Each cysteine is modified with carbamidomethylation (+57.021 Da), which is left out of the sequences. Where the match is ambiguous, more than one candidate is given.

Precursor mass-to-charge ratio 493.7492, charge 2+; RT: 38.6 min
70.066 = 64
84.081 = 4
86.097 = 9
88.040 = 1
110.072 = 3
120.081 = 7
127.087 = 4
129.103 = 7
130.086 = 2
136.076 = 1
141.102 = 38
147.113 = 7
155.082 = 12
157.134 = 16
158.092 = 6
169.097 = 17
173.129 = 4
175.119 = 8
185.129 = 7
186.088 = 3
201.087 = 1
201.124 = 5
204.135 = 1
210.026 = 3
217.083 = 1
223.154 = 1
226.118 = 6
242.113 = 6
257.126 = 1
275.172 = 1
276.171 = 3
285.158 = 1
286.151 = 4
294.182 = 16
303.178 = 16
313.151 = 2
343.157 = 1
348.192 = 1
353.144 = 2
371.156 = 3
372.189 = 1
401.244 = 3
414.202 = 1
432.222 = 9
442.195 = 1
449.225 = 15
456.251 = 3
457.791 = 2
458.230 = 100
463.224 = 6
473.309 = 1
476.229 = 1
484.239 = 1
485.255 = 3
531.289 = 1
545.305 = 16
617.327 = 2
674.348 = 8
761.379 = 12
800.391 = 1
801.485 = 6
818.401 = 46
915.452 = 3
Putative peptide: APGSELEQR (very high)
Mods: none
Molecular formula: C40H67N13O16
Monoisotopic mass: 985.4829 Da
Precursor error: +1.0 ppm
Cleavages seen: 8 of 8
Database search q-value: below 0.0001
Precursor neutral mass: 985.484 Da
Order taken from the database: none
Peak annotations: immonium P = 70.07 | immonium L/I = 86.10 | int PG-CO = 127.09 | a2+ = 141.10 | int PG = 155.08 | y1-NH3+ = 158.09 | b2+ = 169.10 | y1+ = 175.12 | int SE = 217.08 | b3+ = 226.12 | int PGS = 242.11 | a4+ = 285.16 | y2-NH3+ = 286.15 | y2+ = 303.18 | b4+ = 313.15 | int PGSE = 371.16 | y6-H2O++ = 372.19 | y3+ = 432.22 | b5+ = 442.20 | y8-H2O++ = 449.23 | y8++ = 458.23 | int PGSEL = 484.24 | y4+ = 545.31 | y5+ = 674.35 | y6+ = 761.38 | y7-H2O+ = 800.39 | y7+ = 818.40 | y8+ = 915.45

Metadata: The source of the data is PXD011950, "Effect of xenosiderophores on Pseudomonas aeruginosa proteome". The analysed material came from Pseudomonas aeruginosa PAO1. The sample: strain: PAO1; material: cell lysate; medium: iron-starvation medium. Proteins were proteolysed with trypsin. Run on Q Exactive.